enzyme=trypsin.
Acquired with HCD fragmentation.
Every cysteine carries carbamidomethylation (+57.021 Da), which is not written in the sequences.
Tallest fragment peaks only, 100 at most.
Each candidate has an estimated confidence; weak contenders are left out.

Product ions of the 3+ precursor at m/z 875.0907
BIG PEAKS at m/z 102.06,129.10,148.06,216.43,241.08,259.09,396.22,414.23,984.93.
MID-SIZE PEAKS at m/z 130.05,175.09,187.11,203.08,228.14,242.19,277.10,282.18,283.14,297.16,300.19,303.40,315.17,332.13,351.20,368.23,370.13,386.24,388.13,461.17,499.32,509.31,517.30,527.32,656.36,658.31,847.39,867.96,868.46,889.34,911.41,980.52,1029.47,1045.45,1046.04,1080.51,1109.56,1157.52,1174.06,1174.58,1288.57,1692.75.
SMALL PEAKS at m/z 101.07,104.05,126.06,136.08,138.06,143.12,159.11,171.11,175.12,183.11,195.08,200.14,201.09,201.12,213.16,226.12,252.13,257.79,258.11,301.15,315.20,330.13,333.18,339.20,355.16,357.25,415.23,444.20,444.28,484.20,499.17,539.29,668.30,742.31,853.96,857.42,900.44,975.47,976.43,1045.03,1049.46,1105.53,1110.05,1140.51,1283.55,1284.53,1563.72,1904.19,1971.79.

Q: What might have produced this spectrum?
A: GGLSVIKPPTDEQQQRPQEEEEE, 99%

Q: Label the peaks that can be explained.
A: 101.07 [imm. Q], 102.06 [imm. E], 130.05 [y1-H2O+], 148.06 [y1+], 200.14 [a3+], 228.14 [b3+], 259.09 [y2-H2O+], 277.10 [y2+], 282.18 [int LSV-H2O], 297.16 [b4-H2O+], 300.19 [int LSV], 315.17 [b4+], 355.16 [int PQE], 368.23 [b8-NH3++], 386.24 [a5+], 388.13 [y3-H2O+], 396.22 [b5-H2O+], 414.23 [b5+], 484.20 [int PQEE], 499.32 [a6+], 509.31 [b6-H2O+], 527.32 [b6+], 867.96 [b16++], 868.46 [b16++ isotope], 889.34 [y7+], 980.52 [b18++], 984.93 [y16++], 1045.03 [b19++], 1045.45 [y8+], 1105.53 [y18++], 1109.56 [b20++], 1174.06 [b21++], 1283.55 [y10-H2O+], 1284.53 [y10-NH3+]

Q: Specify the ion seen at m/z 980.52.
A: The m/z 980.52 peak is b18++, meaning the first 18 residues (GGLSVIKPPTDEQQQRPQ), charge 2+.